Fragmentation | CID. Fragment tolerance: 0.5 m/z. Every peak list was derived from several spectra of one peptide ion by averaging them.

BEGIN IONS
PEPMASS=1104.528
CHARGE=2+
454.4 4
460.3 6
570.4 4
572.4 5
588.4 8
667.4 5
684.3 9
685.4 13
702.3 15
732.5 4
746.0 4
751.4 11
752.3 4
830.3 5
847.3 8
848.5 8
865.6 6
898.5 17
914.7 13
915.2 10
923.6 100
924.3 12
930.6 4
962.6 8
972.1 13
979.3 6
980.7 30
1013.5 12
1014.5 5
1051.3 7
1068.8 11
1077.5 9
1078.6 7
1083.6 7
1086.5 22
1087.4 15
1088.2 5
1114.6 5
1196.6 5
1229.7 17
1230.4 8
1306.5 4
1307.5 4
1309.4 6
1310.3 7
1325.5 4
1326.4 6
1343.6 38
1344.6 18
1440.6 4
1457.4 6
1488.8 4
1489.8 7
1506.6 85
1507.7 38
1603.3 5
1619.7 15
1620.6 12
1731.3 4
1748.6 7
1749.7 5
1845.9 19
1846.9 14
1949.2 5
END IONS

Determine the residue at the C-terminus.
K = lysine.

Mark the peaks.
460.3 y4 | 570.4 y5-H2O | 588.4 y5 | 684.3 b6-H2O | 685.4 b6-NH3 | 702.3 b6 | 751.4 y6 | 752.3 y6 isotope | 847.3 b7-H2O | 898.5 y7 | 914.7 y15-H2O 2+ | 923.6 y15 2+ | 979.3 b8 | 980.7 y16 2+ | 1013.5 y8 | 1014.5 y8 isotope | 1077.5 b9-NH3 | 1078.6 b9-NH3 isotope | 1114.6 y9 | 1229.7 y10 | 1343.6 y11 | 1344.6 y11 isotope | 1440.6 b12-NH3 | 1488.8 y12-H2O | 1506.6 y12 | 1507.7 y12 isotope | 1619.7 y13 | 1748.6 b14 | 1749.7 b14 isotope | 1845.9 y15 | 1846.9 y15 isotope

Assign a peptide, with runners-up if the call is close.
TFNPEIYNDTDFYQSLLK, very high